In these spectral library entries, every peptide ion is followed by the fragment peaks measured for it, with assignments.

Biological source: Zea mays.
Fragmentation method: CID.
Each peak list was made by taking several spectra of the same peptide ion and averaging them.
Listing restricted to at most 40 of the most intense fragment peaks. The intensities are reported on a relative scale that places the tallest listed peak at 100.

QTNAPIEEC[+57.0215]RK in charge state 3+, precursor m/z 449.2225
[212.096,3]
[283.100,7]
[309.114,6]
[326.145,6]
[327.120,8]
[397.179,26] [b4-H2O]
[398.156,7]
[398.172,12]
[415.187,4] [b4]
[443.215,7] [prec-H2O(3+)]
[445.220,5] [y3-H2O]
[463.234,18] [y3]
[466.229,36] [y7(2+)]
[467.728,4]
[495.231,4]
[501.747,9] [y8(2+)]
[550.257,7] [y9-NH3(2+)]
[555.254,3]
[574.268,7] [y4-H2O]
[575.253,10] [y4-NH3]
[579.316,3]
[592.280,35] [y4]
[593.226,21]
[593.276,13] [y4+i]
[604.300,9]
[630.309,5]
[662.316,6]
[670.341,2]
[686.294,9]
[703.309,20] [y5-H2O]
[704.301,14] [y5-H2O+i]
[721.318,100] [y5]
[803.359,4]
[816.385,5] [y6-H2O]
[834.405,31] [y6]
[844.378,5]
[889.370,4]
[914.425,6] [y7-NH3]
[931.452,29] [y7]
[1004.490,2]
Estimated confidence: almost certain

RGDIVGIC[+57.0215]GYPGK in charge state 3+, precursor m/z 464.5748
[301.182,35] [y3]
[329.150,33] [b3]
[330.159,13]
[414.239,8] [a4]
[442.234,47] [b4]
[513.309,11] [a5]
[516.281,9]
[521.261,20] [y5]
[523.229,20]
[530.258,14]
[541.299,25] [b5]
[570.324,18] [a6]
[598.322,100] [b6]
[631.312,17]
[643.340,20]
[681.292,33] [y6]
[683.407,41] [a7]
[709.383,10]
[711.403,19] [b7]
[780.412,14]
[783.330,6]
[787.396,8]
[815.417,13]
[851.393,17] [y8]
[928.462,10] [b9]
Estimated confidence: almost certain

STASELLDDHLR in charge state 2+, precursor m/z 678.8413
[206.107,9]
[251.150,9] [internal HL]
[401.200,13] [internal ASEL]
[425.254,16] [y3]
[458.174,19] [b5-H2O]
[476.201,9] [b5]
[540.279,27] [y9-H2O(2+)]
[540.288,20] [y4]
[540.759,8] [y9-NH3(2+)]
[549.284,13] [y9(2+)]
[549.780,16] [y9(2+)+i]
[553.255,16]
[575.787,8] [y10-H2O(2+)]
[576.287,13] [y10-NH3(2+)]
[584.792,18] [y10(2+)]
[585.301,16] [y10(2+)+i]
[586.295,8]
[589.284,14] [b6]
[630.292,13]
[635.811,18]
[655.305,59] [y5]
[655.342,9]
[658.565,15]
[660.812,17]
[669.826,15] [prec-H2O(2+)]
[670.339,10] [prec-NH3(2+)]
[670.830,17]
[768.391,100] [y6]
[840.435,36]
[881.470,69] [y7]
[992.488,11] [y8-H2O]
[1003.479,12]
[1010.519,36] [y8]
[1017.558,9]
[1080.528,10] [y9-NH3]
[1097.531,51] [y9]
[1099.567,10]
[1168.591,12] [y10]
[1169.584,13] [y10+i]
[1170.602,15] [y10+2i]
Estimated confidence: almost certain

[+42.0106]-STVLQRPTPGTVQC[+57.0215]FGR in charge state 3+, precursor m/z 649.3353
[213.083,7] [b2-H2O]
[312.151,12] [b3-H2O]
[330.159,19] [b3]
[379.203,5] [y3]
[443.241,10] [b4]
[511.240,21] [y9(2+)]
[539.231,20] [y4]
[596.344,7]
[637.321,15]
[637.985,5]
[643.650,7] [prec-NH3(3+)]
[667.287,43] [y5]
[688.339,23] [y12(2+)]
[720.364,4]
[727.399,12] [b6]
[743.363,8] [y13-H2O(2+)]
[743.857,12] [y13-NH3(2+)]
[752.367,53] [y13(2+)]
[766.357,16] [y6]
[799.904,9] [y14-H2O(2+)]
[800.401,13] [y14-NH3(2+)]
[808.908,100] [y14(2+)]
[851.462,5]
[858.443,26] [y15(2+)]
[867.401,7] [y7]
[889.483,4]
[908.964,8] [y16(2+)]
[924.419,11] [y8]
[925.500,17] [b8]
[1021.478,16] [y9]
[1180.616,5] [b11]
Estimated confidence: almost certain